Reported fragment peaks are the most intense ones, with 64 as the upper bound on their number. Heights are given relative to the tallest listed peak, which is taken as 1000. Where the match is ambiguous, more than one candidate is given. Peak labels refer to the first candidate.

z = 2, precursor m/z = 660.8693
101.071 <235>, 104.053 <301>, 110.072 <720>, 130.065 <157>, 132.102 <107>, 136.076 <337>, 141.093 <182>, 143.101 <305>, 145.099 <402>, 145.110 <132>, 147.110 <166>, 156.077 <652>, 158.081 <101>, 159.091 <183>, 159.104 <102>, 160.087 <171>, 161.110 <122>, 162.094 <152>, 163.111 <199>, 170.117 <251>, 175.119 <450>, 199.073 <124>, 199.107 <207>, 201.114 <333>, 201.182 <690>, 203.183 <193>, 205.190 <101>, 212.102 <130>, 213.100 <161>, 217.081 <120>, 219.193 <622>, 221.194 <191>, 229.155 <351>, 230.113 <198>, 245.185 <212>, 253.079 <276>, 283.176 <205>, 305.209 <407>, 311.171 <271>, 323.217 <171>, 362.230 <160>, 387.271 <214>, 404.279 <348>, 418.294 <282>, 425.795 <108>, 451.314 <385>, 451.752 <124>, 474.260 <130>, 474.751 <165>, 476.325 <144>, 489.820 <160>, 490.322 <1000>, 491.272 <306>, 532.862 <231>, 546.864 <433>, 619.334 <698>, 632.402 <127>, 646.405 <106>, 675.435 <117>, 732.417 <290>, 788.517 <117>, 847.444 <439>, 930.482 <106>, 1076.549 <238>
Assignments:
y1+ 132.102
y2+ 245.185
b1+ 362.230
b2+ 491.272
b3+ 619.334
b4+ 732.417
b5+ 847.444
b7+ 1076.549
b6-H2O+ 930.482
imm Q 101.071
intact tag 305.209
Possible peptides:
- [+304.2054]-GEQLDTQLL (99%)
Protein: Putative acetylcholine receptor subunit alpha-type acr-16-like (C7M84_024377, A0A3R7QXW0); Species: Penaeus vannamei; Observed mass: 1319.724 Da

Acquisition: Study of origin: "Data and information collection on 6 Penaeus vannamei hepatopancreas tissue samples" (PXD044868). Sample organism: Penaeus vannamei. Conditions of this sample: material: hepatopancreas; treatment: white spot syndrome virus infection; time: 12 h post infection. Digestion was done with trypsin. Run on Q Exactive HF.